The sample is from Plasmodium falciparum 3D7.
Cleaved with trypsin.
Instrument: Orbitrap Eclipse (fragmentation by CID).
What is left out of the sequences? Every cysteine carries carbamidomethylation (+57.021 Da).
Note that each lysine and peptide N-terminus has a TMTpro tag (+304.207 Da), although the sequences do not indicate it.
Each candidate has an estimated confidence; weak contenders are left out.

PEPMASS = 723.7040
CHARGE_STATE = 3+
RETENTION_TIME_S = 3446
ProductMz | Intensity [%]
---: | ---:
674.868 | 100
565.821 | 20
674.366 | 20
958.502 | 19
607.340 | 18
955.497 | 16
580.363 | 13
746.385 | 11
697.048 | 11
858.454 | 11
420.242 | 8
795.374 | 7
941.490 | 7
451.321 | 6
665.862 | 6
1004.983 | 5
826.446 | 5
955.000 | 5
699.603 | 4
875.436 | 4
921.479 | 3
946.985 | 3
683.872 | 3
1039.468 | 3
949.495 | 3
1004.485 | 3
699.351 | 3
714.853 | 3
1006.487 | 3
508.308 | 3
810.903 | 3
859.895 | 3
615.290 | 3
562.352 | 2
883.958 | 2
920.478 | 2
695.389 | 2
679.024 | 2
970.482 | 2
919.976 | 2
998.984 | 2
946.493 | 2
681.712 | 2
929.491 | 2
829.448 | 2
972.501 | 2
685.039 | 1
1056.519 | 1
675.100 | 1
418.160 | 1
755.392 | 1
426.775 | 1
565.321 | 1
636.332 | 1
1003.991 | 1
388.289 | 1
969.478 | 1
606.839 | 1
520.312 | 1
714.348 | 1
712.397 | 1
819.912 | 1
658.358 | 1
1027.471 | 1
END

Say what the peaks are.
y1+ +K 451.321, y2+ +E 580.363, y3+ +D 695.389, y4+ +Y 858.454, y5+ +T[+79.9663] 1039.468, y8++ +KYD 875.436, b1+ +D 420.242, b2++ +K 426.775, b3++ +Y 508.308, b4++ +D 565.821, b7++ +T[+79.9663]YD 795.374, b8++ +E 859.895, y2-H2O+ 562.352, y5-H3PO4+ 941.490, y6-H3PO4+ 1056.519, y8-H3PO4++ 826.446, b5-H3PO4++ 607.340, b7-H3PO4++ 746.385, b8-H3PO4++ 810.903

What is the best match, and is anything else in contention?
DKYDT[+79.9663]YDEK 99%

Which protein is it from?
non-specific serine/threonine protein kinase (PF3D7_0424500, Q8IFM1), residues 77 to 85.

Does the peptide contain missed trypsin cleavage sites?
1: after K2.

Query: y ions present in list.
y1, y2, y3, y4, y5 and y8.